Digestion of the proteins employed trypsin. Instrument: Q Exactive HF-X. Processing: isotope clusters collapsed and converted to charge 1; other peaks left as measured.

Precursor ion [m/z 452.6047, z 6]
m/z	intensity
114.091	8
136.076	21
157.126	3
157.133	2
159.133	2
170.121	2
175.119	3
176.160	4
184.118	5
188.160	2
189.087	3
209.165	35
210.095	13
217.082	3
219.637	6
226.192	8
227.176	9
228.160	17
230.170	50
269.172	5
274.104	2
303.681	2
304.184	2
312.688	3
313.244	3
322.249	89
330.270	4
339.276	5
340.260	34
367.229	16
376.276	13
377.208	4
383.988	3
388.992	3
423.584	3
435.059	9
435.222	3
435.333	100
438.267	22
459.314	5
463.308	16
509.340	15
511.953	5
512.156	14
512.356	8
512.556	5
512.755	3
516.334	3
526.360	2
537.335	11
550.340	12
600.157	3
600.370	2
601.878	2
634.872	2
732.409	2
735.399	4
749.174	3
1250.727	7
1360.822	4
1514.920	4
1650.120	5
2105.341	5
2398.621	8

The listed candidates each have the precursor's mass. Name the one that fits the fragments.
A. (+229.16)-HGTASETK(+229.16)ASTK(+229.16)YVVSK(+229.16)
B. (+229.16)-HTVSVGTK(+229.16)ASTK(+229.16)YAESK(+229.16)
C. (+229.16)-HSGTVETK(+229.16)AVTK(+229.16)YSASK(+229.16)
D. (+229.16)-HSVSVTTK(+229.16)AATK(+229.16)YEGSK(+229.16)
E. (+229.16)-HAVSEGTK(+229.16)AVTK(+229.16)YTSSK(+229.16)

Choose E, (+229.16)-HAVSEGTK(+229.16)AVTK(+229.16)YTSSK(+229.16). Matching the b and y ions to the spectrum gives 4 for A, 4 for B, 4 for C, 4 for D and 13 for E.

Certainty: secure, 99%
Assigned peaks: 230.170 whole tag | 438.267 b2 | 136.076 Imm-Y | 463.308 y2 | 367.229 b1 | 509.340 a3 | 376.276 y1 | 550.340 y3 | 537.335 b3 | 1250.727 b8-H2O | 219.637 b2^2 | 184.118 b1^2 | 269.172 b3^2 | 735.399 b5-H2O | 377.208 b5^2 | 423.584 b8^3 | 312.688 b4^2 | 516.334 internal-GTK(+229.16) | 274.104 internal-SEG | 303.681 b4-H2O^2 | 634.872 b8^2